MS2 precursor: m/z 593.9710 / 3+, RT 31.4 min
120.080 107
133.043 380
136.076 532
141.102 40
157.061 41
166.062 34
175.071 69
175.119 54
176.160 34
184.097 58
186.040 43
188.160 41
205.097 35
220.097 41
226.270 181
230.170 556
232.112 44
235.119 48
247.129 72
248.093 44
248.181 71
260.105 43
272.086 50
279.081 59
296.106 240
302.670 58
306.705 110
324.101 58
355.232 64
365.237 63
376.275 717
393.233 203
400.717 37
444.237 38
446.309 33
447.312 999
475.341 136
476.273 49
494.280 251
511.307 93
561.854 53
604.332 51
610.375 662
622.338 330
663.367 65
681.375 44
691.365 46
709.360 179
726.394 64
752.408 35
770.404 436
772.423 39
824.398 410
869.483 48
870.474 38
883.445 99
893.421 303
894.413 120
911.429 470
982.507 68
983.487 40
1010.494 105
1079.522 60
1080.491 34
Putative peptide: [TMT6plex]-YTQSN[Deamidated]SVC[Carbamidomethyl]YAK[TMT6plex] (prob. 0.99)
Mods: a TMT 6/10/11-plex tag on the N-terminus, deamidation on N5, carbamidomethylation on C8 and a TMT 6/10/11-plex tag on K11
Molecular formula: C72[13C]8H124N16[15N]2O25S
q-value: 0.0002
Source protein: Bifunctional purine biosynthesis protein ATIC (ATIC, P31939)
Neutral mass: 1778.891 Da
Marked peaks:
376.275	y1 +K[TMT6plex]
447.312	y2 +A
610.375	y3 +Y
770.404	y4 +C[Carbamidomethyl]
393.233	b1 +[TMT6plex]-Y
494.280	b2 +T
622.338	b3 +Q
824.398	b5 +SN[Deamidated]
911.429	b6 +S
1010.494	b7 +V
476.273	b2-H2O
604.332	b3-H2O
691.365	b4-H2O
893.421	b6-H2O
365.237	a1
982.507	a7
232.112	internal-VC[Carbamidomethyl]-CO
260.105	internal-VC[Carbamidomethyl]
296.106	internal-C[Carbamidomethyl]Y-CO
324.101	internal-C[Carbamidomethyl]Y
133.043	immonium C(cam)
136.076	immonium Y
230.170	cleaved tag

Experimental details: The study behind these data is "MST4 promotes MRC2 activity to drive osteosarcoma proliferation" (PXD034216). The sample is from Homo sapiens. The peptides result from digestion with trypsin. Recorded with HCD fragmentation (instrument: Orbitrap Fusion).